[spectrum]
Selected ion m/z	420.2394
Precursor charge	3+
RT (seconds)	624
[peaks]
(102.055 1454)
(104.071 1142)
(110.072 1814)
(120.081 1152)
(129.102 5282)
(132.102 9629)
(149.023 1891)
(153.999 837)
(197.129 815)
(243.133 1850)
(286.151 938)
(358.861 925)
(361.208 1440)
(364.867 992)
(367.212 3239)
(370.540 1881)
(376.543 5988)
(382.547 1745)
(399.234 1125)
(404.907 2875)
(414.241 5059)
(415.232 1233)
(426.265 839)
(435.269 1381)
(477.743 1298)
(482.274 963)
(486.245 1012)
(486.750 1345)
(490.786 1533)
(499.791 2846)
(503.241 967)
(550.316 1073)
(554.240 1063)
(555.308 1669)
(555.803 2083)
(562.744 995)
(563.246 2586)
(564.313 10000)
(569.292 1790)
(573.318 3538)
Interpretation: REKAKKQEEL, probability 90%
Molecular formula: C53H95N17O18
Mass error: -6.1 ppm
Backbone bonds with an ion: 4 of 9
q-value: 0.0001
Taxon: Homo sapiens
Precursor neutral mass: 1257.696 Da
Explained peaks: [(102.055, "immonium E"), (132.102, "y1"), (243.133, "y2-H2O"), (286.151, "b2"), (426.265, "b7-H2O++"), (435.269, "b7++"), (490.786, "b8-H2O++"), (499.791, "b8++"), (555.308, "b9-H2O++"), (555.803, "b9-NH3++"), (564.313, "b9++")]

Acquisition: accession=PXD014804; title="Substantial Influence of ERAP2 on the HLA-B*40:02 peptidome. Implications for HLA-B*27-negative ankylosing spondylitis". Species sampled: Homo sapiens. Conditions of this sample: strain: HMy2.C1R transfected with HLA-B*40:02; material: B lymphoblastoid cells; extract: HLA class I-bound peptides (W6/32 immunoaffinity, acid elution). Digestion enzyme: none used. Which instrument and fragmentation? Q Exactive and HCD.